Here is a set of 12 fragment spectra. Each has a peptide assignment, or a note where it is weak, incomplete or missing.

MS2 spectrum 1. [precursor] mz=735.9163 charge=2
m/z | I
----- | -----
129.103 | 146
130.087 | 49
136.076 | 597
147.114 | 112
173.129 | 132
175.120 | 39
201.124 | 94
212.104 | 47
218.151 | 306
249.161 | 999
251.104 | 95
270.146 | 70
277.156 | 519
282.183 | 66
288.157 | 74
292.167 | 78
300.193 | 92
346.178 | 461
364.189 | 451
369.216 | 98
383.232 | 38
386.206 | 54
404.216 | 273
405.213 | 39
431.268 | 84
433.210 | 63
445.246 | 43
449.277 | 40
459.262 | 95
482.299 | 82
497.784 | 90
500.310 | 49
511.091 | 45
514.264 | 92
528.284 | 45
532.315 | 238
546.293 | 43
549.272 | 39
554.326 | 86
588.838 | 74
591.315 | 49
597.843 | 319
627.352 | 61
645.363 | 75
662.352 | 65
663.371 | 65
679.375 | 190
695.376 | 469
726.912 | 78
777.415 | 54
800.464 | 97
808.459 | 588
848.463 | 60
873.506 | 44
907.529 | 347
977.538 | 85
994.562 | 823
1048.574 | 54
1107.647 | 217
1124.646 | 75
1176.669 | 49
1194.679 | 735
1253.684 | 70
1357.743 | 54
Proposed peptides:
1) LYSLSVLYKGEAK - 99%
PTMs: none
Explained intensity: 87%
Cleavages seen: 12 of 12
Fragment annotation:
* 147.114 = y1 +K
* 218.151 = y2 +A
* 404.216 = y4 +GE
* 532.315 = y5 +K
* 695.376 = y6 +Y
* 808.459 = y7 +L
* 907.529 = y8 +V
* 994.562 = y9 +S
* 497.784 = y9^2+
* 1107.647 = y10 +L
* 554.326 = y10^2+
* 1194.679 = y11 +S
* 597.843 = y11^2+
* 1357.743 = y12 +Y
* 679.375 = y12^2+
* 277.156 = b2 +LY
* 364.189 = b3 +S
* 663.371 = b6 +LSV
* 1124.646 = b10
* 1253.684 = b11 +E
* 627.352 = b11^2+
* 129.103 = y1-18
* 130.087 = y1-17
* 201.124 = y2-17
* 386.206 = y4-18
* 977.538 = y9-17
* 1176.669 = y11-18
* 588.838 = y11-18^2+
* 346.178 = b3-18
* 459.262 = b4-18
* 546.293 = b5-18
* 645.363 = b6-18
* 249.161 = a2
* 726.912 = prec-18^2+
* 251.104 = internal YS
* 270.146 = internal SLS-18
* 282.183 = internal LSV-18
* 288.157 = internal SLS
* 292.167 = internal YK
* 300.193 = internal LSV
* 136.076 = immonium Y

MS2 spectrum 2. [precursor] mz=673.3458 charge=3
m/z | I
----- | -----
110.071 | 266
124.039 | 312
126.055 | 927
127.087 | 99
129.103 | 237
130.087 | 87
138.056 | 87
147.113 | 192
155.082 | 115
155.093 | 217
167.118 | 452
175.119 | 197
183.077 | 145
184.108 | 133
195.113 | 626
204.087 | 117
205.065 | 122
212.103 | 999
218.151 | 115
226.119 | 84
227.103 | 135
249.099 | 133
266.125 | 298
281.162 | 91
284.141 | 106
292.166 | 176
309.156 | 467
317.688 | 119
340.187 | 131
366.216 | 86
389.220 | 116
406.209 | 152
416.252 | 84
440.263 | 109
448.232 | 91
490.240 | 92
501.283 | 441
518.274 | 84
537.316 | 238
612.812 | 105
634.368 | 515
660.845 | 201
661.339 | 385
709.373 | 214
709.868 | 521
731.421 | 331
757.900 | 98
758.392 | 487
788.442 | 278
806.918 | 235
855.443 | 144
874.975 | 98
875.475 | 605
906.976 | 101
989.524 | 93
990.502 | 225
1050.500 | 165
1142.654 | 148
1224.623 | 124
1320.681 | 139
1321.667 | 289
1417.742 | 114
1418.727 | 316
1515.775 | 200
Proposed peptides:
1) GGPPPPPPPPHN[+0.9840]SGPPPPPAR - 99%
PTMs: deamidation on N12
Explained intensity: 62%
Cleavages seen: 15 of 20
Fragment annotation:
* 175.119 = y1 +R
* 440.263 = y4 +PPA
* 537.316 = y5 +P
* 634.368 = y6 +P
* 317.688 = y6^2+
* 731.421 = y7 +P
* 366.216 = y7^2+
* 788.442 = y8 +G
* 875.475 = y9 +S
* 990.502 = y10 +N[+0.9840]
* 1224.623 = y12 +PH
* 612.812 = y12^2+
* 1321.667 = y13 +P
* 661.339 = y13^2+
* 1418.727 = y14 +P
* 709.868 = y14^2+
* 1515.775 = y15 +P
* 758.392 = y15^2+
* 806.918 = y16^2+ +P
* 855.443 = y17^2+ +P
* 212.103 = b3 +GGP
* 309.156 = b4 +P
* 406.209 = b5 +P
* 184.108 = a3
* 281.162 = a4
* 127.087 = internal GP-28
* 155.082 = internal GP
* 167.118 = internal PP-28
* 195.113 = internal PP
* 292.166 = internal PPP
* 389.220 = internal PPPP
* 110.071 = immonium H

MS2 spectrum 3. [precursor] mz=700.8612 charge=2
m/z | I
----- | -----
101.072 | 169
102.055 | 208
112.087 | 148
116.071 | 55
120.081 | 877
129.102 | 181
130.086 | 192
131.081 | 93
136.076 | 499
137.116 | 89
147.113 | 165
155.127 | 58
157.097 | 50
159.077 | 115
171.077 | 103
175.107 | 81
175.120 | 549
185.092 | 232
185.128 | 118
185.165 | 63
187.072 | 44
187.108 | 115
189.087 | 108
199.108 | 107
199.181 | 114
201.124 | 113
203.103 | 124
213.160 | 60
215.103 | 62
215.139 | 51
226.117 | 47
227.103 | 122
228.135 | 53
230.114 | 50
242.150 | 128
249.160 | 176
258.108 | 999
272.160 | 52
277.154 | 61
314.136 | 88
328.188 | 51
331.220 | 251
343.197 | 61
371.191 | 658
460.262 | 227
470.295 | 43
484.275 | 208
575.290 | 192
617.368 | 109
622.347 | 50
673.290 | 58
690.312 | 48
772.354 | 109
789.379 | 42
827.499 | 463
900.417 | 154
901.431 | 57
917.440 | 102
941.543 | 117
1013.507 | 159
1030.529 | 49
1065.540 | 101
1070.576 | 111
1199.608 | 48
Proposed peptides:
1) [+43.0058]-DVLLQVDDERR - 99%
PTMs: carbamylation on the N-terminus
Explained intensity: 44%
Cleavages seen: 9 of 10
Fragment annotation:
* 175.120 = y1 +R
* 331.220 = y2 +R
* 460.262 = y3 +E
* 575.290 = y4 +D
* 690.312 = y5 +D
* 789.379 = y6 +V
* 917.440 = y7 +Q
* 1030.529 = y8 +L
* 258.108 = b2 +[+43.0058]-DV
* 371.191 = b3 +L
* 484.275 = b4 +L
* 673.290 = y5-17
* 772.354 = y6-17
* 900.417 = y7-17
* 1013.507 = y8-17
* 230.114 = a2
* 343.197 = a3
* 101.072 = immonium Q
* 102.055 = immonium E
* 112.087 = immonium R-17

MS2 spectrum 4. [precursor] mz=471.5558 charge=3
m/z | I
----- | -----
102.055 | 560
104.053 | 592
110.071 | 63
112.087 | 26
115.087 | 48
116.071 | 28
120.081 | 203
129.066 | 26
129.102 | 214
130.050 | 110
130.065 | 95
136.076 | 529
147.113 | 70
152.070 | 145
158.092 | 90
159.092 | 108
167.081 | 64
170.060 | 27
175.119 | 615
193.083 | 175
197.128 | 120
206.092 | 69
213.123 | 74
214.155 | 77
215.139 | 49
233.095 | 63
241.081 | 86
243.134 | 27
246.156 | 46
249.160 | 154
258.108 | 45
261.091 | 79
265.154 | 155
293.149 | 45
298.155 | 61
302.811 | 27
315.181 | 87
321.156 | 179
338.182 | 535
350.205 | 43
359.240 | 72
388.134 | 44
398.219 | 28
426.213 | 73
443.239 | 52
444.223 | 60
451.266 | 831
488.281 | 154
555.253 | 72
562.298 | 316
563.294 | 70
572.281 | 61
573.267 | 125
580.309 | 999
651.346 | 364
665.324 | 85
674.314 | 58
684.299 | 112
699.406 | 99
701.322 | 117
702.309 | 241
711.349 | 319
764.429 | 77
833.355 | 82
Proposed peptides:
1) KWQ[+0.9840]EEMELYR - 99%
PTMs: deamidation on Q3
Explained intensity: 67%
Cleavages seen: 8 of 9
Fragment annotation:
* 175.119 = y1 +R
* 338.182 = y2 +Y
* 451.266 = y3 +L
* 580.309 = y4 +E
* 711.349 = y5 +M
* 315.181 = b2 +KW
* 158.092 = b2^2+
* 444.223 = b3 +Q[+0.9840]
* 573.267 = b4 +E
* 702.309 = b5 +E
* 833.355 = b6 +M
* 321.156 = y2-17
* 562.298 = y4-18
* 298.155 = b2-17
* 426.213 = b3-18
* 555.253 = b4-18
* 684.299 = b5-18
* 674.314 = a5
* 215.139 = internal EL-28
* 233.095 = internal EM-28
* 243.134 = internal EL
* 261.091 = internal EM
* 388.134 = internal Q[+0.9840]EE
* 102.055 = immonium E
* 104.053 = immonium M
* 112.087 = immonium R-17
* 136.076 = immonium Y
* 159.092 = immonium W

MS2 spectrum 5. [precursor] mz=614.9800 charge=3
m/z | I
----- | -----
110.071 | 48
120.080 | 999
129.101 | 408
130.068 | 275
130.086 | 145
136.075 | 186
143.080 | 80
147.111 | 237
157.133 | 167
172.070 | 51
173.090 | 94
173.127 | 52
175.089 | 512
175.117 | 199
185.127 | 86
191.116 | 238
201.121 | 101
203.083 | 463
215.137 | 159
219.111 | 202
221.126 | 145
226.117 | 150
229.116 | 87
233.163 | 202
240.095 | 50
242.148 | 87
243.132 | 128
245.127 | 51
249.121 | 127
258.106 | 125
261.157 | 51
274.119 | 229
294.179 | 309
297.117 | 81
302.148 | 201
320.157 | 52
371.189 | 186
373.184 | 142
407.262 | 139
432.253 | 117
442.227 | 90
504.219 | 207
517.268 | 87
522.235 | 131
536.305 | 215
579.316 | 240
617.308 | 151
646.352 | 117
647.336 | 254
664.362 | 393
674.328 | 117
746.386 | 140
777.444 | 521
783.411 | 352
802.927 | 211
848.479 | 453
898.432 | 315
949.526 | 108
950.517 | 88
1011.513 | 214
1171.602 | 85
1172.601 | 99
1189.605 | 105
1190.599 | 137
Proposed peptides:
1) MAATFIGNSTAIQELFK via the M+1 peak - 75%
2) MAATFIGN[+0.9840]STAIQELFK - 15%
Either deamidation, or the instrument picked a heavier isotope.
Fragment annotation (top candidate):
* 147.111 = y1 +K
* 294.179 = y2 +F
* 407.262 = y3 +L
* 536.305 = y4 +E
* 664.362 = y5 +Q
* 777.444 = y6 +I
* 848.479 = y7 +A
* 949.526 = y8 +T
* 203.083 = b2 +MA
* 274.119 = b3 +A
* 522.235 = b5 +TF
* 129.101 = y1-18
* 130.086 = y1-17
* 646.352 = y5-18
* 647.336 = y5-17
* 1189.605 = y11-18
* 1190.599 = y11-17
* 504.219 = b5-18
* 617.308 = b6-18
* 674.328 = b7-18
* 175.089 = a2
* 143.080 = internal AA
* 157.133 = internal AI-28
* 172.070 = internal GN
* 173.090 = internal AT
* 185.127 = internal AI
* 215.137 = internal EL-28
* 221.126 = internal TF-28
* 233.163 = internal FI-28
* 240.095 = internal QE-18
* 242.148 = internal IQ
* 243.132 = internal EL
* 249.121 = internal TF
* 258.106 = internal QE
* 261.157 = internal FI
* 302.148 = internal ATF-18
* 320.157 = internal ATF
* 371.189 = internal IQE
* 442.227 = internal AIQE
* 120.080 = immonium F

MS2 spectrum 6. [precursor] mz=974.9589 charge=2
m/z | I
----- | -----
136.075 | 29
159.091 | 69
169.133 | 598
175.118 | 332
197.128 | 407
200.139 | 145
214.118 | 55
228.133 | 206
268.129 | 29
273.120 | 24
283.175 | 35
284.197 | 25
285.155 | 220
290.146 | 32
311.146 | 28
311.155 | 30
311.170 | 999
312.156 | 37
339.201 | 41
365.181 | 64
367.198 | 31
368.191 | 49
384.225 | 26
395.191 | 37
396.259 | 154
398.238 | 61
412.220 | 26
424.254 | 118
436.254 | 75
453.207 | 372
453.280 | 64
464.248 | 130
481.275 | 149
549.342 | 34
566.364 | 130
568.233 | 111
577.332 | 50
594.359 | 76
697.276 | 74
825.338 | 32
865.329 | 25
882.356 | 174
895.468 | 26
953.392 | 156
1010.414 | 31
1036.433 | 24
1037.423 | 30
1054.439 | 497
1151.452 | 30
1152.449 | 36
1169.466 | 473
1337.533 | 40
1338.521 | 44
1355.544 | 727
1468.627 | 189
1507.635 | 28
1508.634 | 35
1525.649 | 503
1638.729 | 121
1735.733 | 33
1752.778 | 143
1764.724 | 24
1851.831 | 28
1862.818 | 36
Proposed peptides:
1) PVNLGLWDTAGQEDYDR - 99%
PTMs: none
Explained intensity: 93%
Cleavages seen: 16 of 16
Fragment annotation:
* 175.118 = y1 +R
* 290.146 = y2 +D
* 453.207 = y3 +Y
* 568.233 = y4 +D
* 697.276 = y5 +E
* 825.338 = y6 +Q
* 882.356 = y7 +G
* 953.392 = y8 +A
* 1054.439 = y9 +T
* 1169.466 = y10 +D
* 1355.544 = y11 +W
* 1468.627 = y12 +L
* 1525.649 = y13 +G
* 1638.729 = y14 +L
* 1752.778 = y15 +N
* 1851.831 = y16 +V
* 197.128 = b2 +PV
* 311.170 = b3 +N
* 424.254 = b4 +L
* 481.275 = b5 +G
* 594.359 = b6 +L
* 895.468 = b8 +WD
* 273.120 = y2-17
* 865.329 = y7-17
* 1036.433 = y9-18
* 1151.452 = y10-18
* 1152.449 = y10-17
* 1337.533 = y11-18
* 1338.521 = y11-17
* 1507.635 = y13-18
* 1508.634 = y13-17
* 464.248 = b5-17
* 577.332 = b6-17
* 169.133 = a2
* 283.175 = a3
* 396.259 = a4
* 453.280 = a5
* 566.364 = a6
* 200.139 = internal NL-28
* 214.118 = internal VN
* 228.133 = internal NL
* 284.197 = internal LGL
* 285.155 = internal NLG
* 384.225 = internal VNLG
* 398.238 = internal NLGL
* 136.075 = immonium Y
* 159.091 = immonium W

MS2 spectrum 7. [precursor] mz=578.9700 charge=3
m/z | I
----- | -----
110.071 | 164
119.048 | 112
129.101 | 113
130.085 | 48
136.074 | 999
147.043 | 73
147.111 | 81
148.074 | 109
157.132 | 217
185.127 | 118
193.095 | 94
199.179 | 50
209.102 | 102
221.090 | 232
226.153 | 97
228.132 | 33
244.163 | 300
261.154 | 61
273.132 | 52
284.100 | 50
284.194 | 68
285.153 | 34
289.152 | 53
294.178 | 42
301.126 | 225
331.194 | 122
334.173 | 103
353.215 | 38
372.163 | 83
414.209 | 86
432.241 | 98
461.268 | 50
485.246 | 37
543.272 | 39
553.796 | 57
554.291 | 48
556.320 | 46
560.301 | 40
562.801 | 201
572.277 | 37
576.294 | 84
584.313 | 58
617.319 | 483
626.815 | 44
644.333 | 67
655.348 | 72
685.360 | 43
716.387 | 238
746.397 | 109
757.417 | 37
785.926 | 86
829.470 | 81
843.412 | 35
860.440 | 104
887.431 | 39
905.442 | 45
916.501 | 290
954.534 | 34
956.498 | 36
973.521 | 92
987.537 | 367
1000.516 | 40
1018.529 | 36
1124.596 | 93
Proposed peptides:
1) YGLIYHASLVGQTSPK via the M+1 peak - 90%
PTMs: none
Explained intensity: 75%
Cleavages seen: 15 of 15
Fragment annotation:
* 147.111 = y1 +K
* 244.163 = y2 +P
* 331.194 = y3 +S
* 432.241 = y4 +T
* 560.301 = y5 +Q
* 617.319 = y6 +G
* 716.387 = y7 +V
* 829.470 = y8 +L
* 916.501 = y9 +S
* 987.537 = y10 +A
* 1124.596 = y11 +H
* 562.801 = y11^2+
* 644.333 = y12^2+ +Y
* 757.417 = y14^2+ +LI
* 785.926 = y15^2+ +G
* 221.090 = b2 +YG
* 334.173 = b3 +L
* 905.442 = b8
* 1018.529 = b9 +L
* 129.101 = y1-18
* 130.085 = y1-17
* 226.153 = y2-18
* 543.272 = y5-17
* 553.796 = y11-18^2+
* 554.291 = y11-17^2+
* 887.431 = b8-18
* 1000.516 = b9-18
* 193.095 = a2
* 209.102 = internal HA
* 273.132 = internal YH-28
* 284.194 = internal GLI
* 285.153 = internal VGQ
* 301.126 = internal YH
* 372.163 = internal YHA
* 414.209 = internal IYH
* 485.246 = internal IYHA
* 110.071 = immonium H
* 136.074 = immonium Y

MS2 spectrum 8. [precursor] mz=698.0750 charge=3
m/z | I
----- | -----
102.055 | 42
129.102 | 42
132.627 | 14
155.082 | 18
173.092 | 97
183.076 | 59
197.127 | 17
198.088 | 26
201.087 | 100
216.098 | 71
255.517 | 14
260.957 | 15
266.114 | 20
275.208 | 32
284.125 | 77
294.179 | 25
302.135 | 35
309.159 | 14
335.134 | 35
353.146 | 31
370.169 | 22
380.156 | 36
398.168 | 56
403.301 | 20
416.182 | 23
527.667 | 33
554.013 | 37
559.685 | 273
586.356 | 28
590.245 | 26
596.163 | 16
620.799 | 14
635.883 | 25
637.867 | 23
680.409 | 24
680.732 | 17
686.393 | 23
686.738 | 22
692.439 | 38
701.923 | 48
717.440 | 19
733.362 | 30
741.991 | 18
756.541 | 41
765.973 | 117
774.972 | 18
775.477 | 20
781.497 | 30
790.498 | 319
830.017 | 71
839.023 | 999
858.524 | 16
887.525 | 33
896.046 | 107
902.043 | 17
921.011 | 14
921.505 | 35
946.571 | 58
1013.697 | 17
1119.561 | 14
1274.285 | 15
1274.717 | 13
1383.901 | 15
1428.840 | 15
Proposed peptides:
1) EATNPPVIQEEKPKKKKK - 99%
PTMs: none
Explained intensity: 66%
Cleavages seen: 8 of 17
Fragment annotation:
* 275.208 = y2 +KK
* 403.301 = y3 +K
* 756.541 = y6 +PKK
* 692.439 = y11^2+
* 790.498 = y13^2+ +PV
* 839.023 = y14^2+ +P
* 896.046 = y15^2+ +N
* 946.571 = y16^2+ +T
* 201.087 = b2 +EA
* 302.135 = b3 +T
* 416.182 = b4 +N
* 129.102 = y1-18
* 781.497 = y13-18^2+
* 830.017 = y14-18^2+
* 887.525 = y15-17^2+
* 183.076 = b2-18
* 284.125 = b3-18
* 398.168 = b4-18
* 102.055 = a1
* 173.092 = a2
* 197.127 = internal PV
* 198.088 = internal TN-18
* 216.098 = internal TN
* 294.179 = internal PPV

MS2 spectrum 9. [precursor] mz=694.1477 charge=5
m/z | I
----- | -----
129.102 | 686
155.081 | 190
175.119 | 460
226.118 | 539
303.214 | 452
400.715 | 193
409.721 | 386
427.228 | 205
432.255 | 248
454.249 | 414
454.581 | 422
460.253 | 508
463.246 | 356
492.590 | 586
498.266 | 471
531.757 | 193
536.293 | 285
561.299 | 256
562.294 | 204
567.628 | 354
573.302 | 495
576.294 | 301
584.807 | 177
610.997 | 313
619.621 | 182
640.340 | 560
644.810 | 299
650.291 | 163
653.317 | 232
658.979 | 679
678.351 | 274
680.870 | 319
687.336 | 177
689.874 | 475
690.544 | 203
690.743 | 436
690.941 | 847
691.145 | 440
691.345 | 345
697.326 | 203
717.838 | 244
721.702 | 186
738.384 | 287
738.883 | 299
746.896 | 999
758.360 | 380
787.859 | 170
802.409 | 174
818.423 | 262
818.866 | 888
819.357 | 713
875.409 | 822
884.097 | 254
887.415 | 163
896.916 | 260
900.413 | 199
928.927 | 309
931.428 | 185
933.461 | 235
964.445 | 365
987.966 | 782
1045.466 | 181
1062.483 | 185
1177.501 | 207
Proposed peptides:
1) RRPEEKEPEKVNPQISDEKDEDEKEEKR - 99%
PTMs: none
Explained intensity: 65%
Cleavages seen: 16 of 27
Fragment annotation:
* 175.119 = y1 +R
* 303.214 = y2 +K
* 432.255 = y3 +E
* 561.299 = y4 +E
* 409.721 = y6^2+ +EK
* 933.461 = y7 +D
* 531.757 = y8^2+ +E
* 653.317 = y10^2+ +KD
* 717.838 = y11^2+ +E
* 818.866 = y13^2+ +SD
* 875.409 = y14^2+ +I
* 987.966 = y16^2+ +PQ
* 658.979 = y16^3+
* 463.246 = b7^2+
* 576.294 = b9^2+ +PE
* 640.340 = b10^2+ +K
* 427.228 = b10^3+
* 689.874 = b11^2+ +V
* 460.253 = b11^3+
* 746.896 = b12^2+ +N
* 498.266 = b12^3+
* 573.302 = b14^3+ +PQ
* 610.997 = b15^3+ +I
* 678.351 = b17^3+ +SD
* 802.409 = b20^3+ +EKD
* 400.715 = y6-18^2+
* 644.810 = y10-17^2+
* 680.870 = b11-18^2+
* 738.384 = b12-17^2+
* 690.544 = prec-18^5+
* 690.743 = prec-17^5+
* 226.118 = internal PQ
* 690.941 = prec-17^5+ isotope
* 691.145 = prec-17^5+ 2nd isotope
* 691.345 = prec-17^5+ 3rd isotope
* 738.883 = b12-17^2+ isotope

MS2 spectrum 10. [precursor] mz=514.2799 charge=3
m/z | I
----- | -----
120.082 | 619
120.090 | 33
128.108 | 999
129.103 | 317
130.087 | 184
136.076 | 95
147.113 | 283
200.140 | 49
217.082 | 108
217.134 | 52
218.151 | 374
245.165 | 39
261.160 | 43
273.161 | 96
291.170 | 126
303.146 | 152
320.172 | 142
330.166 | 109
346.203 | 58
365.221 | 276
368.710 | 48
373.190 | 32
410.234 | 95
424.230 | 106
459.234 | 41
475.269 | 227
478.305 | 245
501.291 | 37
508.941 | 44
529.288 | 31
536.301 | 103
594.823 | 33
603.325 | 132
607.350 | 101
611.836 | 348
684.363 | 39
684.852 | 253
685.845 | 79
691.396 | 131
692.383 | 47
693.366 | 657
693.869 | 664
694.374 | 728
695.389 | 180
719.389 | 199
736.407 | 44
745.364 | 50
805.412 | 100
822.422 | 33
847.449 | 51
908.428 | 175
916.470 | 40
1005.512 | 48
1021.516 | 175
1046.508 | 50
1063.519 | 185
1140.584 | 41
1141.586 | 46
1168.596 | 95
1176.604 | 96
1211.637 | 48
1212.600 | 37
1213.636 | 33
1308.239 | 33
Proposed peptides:
1) [+42.0106]-LYRPFQSELFAK - 99%
PTMs: acetylation on the N-terminus
Explained intensity: 81%
Cleavages seen: 10 of 11
Fragment annotation:
* 147.113 = y1 +K
* 218.151 = y2 +A
* 365.221 = y3 +F
* 478.305 = y4 +L
* 607.350 = y5 +E
* 694.374 = y6 +S
* 611.836 = y10^2+
* 693.366 = y11^2+ +Y
* 475.269 = b3 +[+42.0106]-LYR
* 719.389 = b5 +PF
* 847.449 = b6 +Q
* 424.230 = b6^2+
* 1063.519 = b8 +SE
* 1176.604 = b9 +L
* 129.103 = y1-18
* 130.087 = y1-17
* 200.140 = y2-18
* 805.412 = y7-17
* 603.325 = y10-17^2+
* 684.363 = y11-18^2+
* 684.852 = y11-17^2+
* 916.470 = b7-18
* 459.234 = b7-17^2+
* 1046.508 = b8-17
* 128.108 = a1
* 291.170 = a2
* 691.396 = a5
* 217.082 = internal SE
* 261.160 = internal LF
* 320.172 = internal YR
* 330.166 = internal SEL
* 373.190 = internal PFQ
* 529.288 = internal RPFQ
* 120.082 = immonium F
* 136.076 = immonium Y
* 693.869 = y11^2+ isotope

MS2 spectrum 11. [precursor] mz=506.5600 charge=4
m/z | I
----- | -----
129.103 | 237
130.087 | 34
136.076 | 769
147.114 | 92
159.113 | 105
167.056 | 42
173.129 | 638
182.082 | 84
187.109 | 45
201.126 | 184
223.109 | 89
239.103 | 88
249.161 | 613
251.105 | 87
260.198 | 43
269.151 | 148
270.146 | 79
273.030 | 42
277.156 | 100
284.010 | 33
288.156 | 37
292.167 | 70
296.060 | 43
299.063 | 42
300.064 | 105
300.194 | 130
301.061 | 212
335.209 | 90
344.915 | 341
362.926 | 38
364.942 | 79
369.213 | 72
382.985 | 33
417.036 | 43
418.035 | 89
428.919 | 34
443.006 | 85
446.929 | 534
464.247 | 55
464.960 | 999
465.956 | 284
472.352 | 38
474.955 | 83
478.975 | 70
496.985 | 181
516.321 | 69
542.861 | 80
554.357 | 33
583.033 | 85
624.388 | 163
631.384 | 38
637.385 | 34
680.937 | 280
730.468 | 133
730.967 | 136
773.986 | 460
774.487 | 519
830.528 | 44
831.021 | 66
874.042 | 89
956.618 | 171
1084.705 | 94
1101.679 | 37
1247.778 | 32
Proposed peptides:
1) LYSLSVLYKGEAKVVLLK - 90%
PTMs: none
Explained intensity: 46%
Cleavages seen: 12 of 17
Fragment annotation:
* 147.114 = y1 +K
* 260.198 = y2 +L
* 472.352 = y4 +VL
* 956.618 = y9
* 1084.705 = y10 +K
* 542.861 = y10^2+
* 1247.778 = y11 +Y
* 624.388 = y11^2+
* 680.937 = y12^2+ +L
* 730.468 = y13^2+ +V
* 773.986 = y14^2+ +S
* 516.321 = y14^3+
* 830.528 = y15^2+ +L
* 874.042 = y16^2+ +S
* 583.033 = y16^3+
* 637.385 = y17^3+ +Y
* 277.156 = b2 +LY
* 129.103 = y1-18
* 130.087 = y1-17
* 249.161 = a2
* 270.146 = internal SLS-18
* 288.156 = internal SLS
* 300.194 = internal LSV
* 136.076 = immonium Y
* 730.967 = y13^2+ isotope
* 774.487 = y14^2+ isotope

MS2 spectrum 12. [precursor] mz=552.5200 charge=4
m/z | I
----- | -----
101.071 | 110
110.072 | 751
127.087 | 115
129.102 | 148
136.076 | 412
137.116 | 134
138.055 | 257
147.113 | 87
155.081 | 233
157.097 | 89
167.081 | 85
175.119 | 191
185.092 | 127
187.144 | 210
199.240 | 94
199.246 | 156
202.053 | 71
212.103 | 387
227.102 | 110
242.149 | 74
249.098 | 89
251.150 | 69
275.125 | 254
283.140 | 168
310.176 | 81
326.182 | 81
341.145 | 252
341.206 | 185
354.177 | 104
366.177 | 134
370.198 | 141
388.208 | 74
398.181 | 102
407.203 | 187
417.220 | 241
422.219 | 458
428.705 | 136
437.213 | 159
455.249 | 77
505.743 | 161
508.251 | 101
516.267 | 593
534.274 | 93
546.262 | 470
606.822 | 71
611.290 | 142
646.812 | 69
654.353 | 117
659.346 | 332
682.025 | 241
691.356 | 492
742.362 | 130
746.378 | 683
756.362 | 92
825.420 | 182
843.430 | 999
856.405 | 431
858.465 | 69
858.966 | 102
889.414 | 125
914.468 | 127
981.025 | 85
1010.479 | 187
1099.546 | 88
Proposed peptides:
1) HHLQPENPGPGGAAPSLEQNR via the M+1 peak - 90%
PTMs: none
Explained intensity: 70%
Cleavages seen: 15 of 20
Fragment annotation:
* 175.119 = y1 +R
* 417.220 = y3 +QN
* 546.262 = y4 +E
* 659.346 = y5 +L
* 746.378 = y6 +S
* 843.430 = y7 +P
* 422.219 = y7^2+
* 914.468 = y8 +A
* 1099.546 = y11 +GGA
* 275.125 = b2 +HH
* 388.208 = b3 +L
* 516.267 = b4 +Q
* 742.362 = b6 +PE
* 856.405 = b7 +N
* 428.705 = b7^2+
* 1010.479 = b9 +PG
* 505.743 = b9^2+
* 611.290 = b12^2+ +PGG
* 646.812 = b13^2+ +A
* 825.420 = y7-18
* 370.198 = b3-18
* 127.087 = internal PG-28
* 155.081 = internal PG
* 157.097 = internal PS-28
* 167.081 = internal PS-18
* 185.092 = internal PS
* 212.103 = internal NP
* 227.102 = internal PE
* 242.149 = internal LQ
* 251.150 = internal HL
* 283.140 = internal PGGA
* 341.145 = internal PEN
* 354.177 = internal PGGAA
* 366.177 = internal NPGP
* 437.213 = internal PGPGGA
* 101.071 = immonium Q
* 110.072 = immonium H

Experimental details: The analysed material came from Homo sapiens. Proteins were proteolysed with trypsin. Fragmentation type: HCD.